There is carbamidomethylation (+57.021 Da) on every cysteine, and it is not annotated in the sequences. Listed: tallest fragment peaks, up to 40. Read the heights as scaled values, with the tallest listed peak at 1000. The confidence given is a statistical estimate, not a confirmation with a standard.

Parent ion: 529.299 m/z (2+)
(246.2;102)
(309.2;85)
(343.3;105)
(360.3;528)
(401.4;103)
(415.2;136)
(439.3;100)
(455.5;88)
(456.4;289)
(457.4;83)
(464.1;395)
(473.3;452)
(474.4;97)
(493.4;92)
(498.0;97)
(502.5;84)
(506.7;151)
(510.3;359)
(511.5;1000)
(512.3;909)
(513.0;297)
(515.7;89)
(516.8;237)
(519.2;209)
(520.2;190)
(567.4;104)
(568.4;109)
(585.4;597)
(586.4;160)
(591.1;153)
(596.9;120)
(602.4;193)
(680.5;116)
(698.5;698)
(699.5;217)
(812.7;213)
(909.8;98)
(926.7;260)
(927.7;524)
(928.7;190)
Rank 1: QTLLELNNL
Reliability: very strong, 99%
Molecular formula: C46H80N12O16
Share of listed intensity explained: 44%
Backbone bonds with an ion: 6 of 8
Termini: one end was not made by the enzyme
Assigned peaks:
- y2, 246.2
- y3, 360.3
- y4, 473.3
- y5, 602.4
- b3, 343.3
- b4, 456.4
- b5, 585.4
- b6, 698.5
- b7, 812.7
- b8, 926.7
- b4-NH3, 439.3
- b5-H2O, 567.4
- b5-NH3, 568.4
- b6-H2O, 680.5
- b4 isotope, 457.4
- y4 isotope, 474.4
- b5 isotope, 586.4
- b6 isotope, 699.5

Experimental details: The material is from Homo sapiens. 100 µg protein extract separated on 10% SDS-PAGE; each lane cut into 22 bands, in-gel trypsin digestion; label-free LC-MS/MS on LTQ or LTQ Orbitrap Velos. Recorded for this sample: material: carotid atherosclerotic plaque tissue; clinical group: carotid atherosclerosis; method: SDS-PAGE in-gel tryptic digest, label-free LC-MS/MS; fraction: gel band 14. The proteins underwent trypsin digestion. Fragmentation: CID. Fragment masses are of low resolution, good to about 0.5 m/z.